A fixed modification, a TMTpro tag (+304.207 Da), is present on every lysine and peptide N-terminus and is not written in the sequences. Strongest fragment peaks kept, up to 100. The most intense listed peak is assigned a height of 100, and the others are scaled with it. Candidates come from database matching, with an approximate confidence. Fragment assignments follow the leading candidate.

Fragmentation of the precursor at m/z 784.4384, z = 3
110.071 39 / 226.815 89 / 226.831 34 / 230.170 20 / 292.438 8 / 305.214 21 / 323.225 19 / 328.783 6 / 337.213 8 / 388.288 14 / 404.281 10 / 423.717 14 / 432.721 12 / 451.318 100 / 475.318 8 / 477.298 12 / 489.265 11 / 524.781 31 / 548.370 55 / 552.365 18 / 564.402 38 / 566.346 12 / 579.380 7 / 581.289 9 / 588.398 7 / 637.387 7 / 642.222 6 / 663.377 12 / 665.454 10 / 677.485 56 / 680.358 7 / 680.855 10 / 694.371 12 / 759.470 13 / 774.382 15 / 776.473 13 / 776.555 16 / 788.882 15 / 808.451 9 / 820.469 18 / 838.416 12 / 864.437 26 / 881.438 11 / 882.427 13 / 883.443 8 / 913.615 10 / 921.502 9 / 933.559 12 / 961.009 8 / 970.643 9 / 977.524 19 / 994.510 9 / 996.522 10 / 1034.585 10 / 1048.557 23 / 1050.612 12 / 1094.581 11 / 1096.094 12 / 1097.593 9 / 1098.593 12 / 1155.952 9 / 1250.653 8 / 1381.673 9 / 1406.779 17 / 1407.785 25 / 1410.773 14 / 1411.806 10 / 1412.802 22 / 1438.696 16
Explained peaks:
451.318	y1 +K
564.402	y2 +L
677.485	y3 +I
776.555	y4 +V
913.615	y5 +H
970.643	y6 +G
864.437	b6
977.524	b7 +L
1048.557	b8 +A
1381.673	b11 +MAM
1438.696	b12 +G
110.071	imm H
305.214	cleaved tag
Ranked matches:
1. QGTDSALAMAMGHVILK (99%)
Theoretical neutral mass: 2350.2998 Da
Error: -2.7 ppm
Intensity explained: 32%
Bonds covered: 9 of 16
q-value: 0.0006

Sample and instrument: The digestion used trypsin. Data were collected on Orbitrap Fusion Lumos.